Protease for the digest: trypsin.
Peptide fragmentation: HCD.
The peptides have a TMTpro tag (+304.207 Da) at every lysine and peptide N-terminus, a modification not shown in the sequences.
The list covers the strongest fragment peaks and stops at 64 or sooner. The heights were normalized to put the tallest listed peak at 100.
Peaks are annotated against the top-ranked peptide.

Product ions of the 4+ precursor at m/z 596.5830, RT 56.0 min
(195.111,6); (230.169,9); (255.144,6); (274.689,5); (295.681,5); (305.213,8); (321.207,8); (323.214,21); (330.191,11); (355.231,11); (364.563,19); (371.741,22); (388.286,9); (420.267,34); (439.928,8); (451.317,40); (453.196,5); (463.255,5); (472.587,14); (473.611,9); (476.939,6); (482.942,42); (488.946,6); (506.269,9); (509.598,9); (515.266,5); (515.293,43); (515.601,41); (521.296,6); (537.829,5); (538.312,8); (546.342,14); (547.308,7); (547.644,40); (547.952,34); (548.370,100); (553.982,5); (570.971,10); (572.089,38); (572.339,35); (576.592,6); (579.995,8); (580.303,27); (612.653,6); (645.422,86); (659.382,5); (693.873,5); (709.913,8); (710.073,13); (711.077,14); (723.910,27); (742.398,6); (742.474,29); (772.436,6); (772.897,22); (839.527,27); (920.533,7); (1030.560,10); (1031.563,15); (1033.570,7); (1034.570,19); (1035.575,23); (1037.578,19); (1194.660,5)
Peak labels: y1 = 451.317, y2 = 548.370, y2(2+) = 274.689, y3 = 645.422, y3(2+) = 323.214, y4 = 742.474, y4(2+) = 371.741, y5 = 839.527, y5(2+) = 420.267, y8 = 1194.660, b2(2+) = 295.681, b6(3+) = 472.587, b7(2+) = 772.897, b7(3+) = 515.601, b8(3+) = 547.952, b9(3+) = 580.303, b10(3+) = 612.653, b2-H2O = 572.339, b3-H3PO4 = 659.382, b3-H3PO4(2+) = 330.191, b4-H3PO4(2+) = 546.342, b7-H3PO4(2+) = 723.910, b8-H3PO4(2+) = 772.436, p-H3PO4(4+) = 572.089, int. PP = 195.111, int. PEEP = 453.196, cleaved tag = 305.213
ID: RES(ph)KPEEPPPPK
Confidence: 0.95
Next best: none
Formula: C85[13C]21H175N20[15N]6O32P
Mass error: -4.2 ppm
Backbone bonds with an ion: 8 of 11
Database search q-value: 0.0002
Measured neutral mass: 2382.303 Da
Residues the ladder does not order: R1-E2, S3-K4, P5-E6